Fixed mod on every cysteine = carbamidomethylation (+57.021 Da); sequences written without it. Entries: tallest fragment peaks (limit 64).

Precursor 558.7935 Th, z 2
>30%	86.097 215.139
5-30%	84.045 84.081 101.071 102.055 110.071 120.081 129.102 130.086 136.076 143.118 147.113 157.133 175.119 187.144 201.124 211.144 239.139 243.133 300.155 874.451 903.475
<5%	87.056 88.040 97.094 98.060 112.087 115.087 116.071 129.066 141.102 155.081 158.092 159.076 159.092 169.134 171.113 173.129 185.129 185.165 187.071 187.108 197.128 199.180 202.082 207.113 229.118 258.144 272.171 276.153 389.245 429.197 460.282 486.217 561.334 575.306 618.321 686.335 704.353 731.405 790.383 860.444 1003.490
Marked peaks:
84.045  imm. E-H2O
84.081  imm. K-NH3
86.097  imm. L/I
88.040  imm. D
102.055  imm. E
129.102  y1-H2O
130.086  y1-NH3
143.118  GL-CO internal
147.113  y1
157.133  AL-CO internal
159.076  EG-CO internal
171.113  GL internal
185.129  AL internal
187.071  EG internal
215.139  a2
243.133  b2
258.144  y2-H2O
276.153  y2
300.155  b3
389.245  y3
429.197  EGLE internal
460.282  y4
575.306  y5
686.335  y6-H2O
704.353  y6
874.451  y8
1003.490  y9
Interpretation: LEGLEDALQ(deam)K, probability 99%
Precursor error: +1.3 ppm; Explained intensity: 59%; Bonds covered: 9 of 9; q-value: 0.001

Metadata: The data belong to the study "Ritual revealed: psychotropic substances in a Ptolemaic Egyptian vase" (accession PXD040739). The enzyme used for digestion was trypsin. Instrument: Q Exactive Plus, HCD.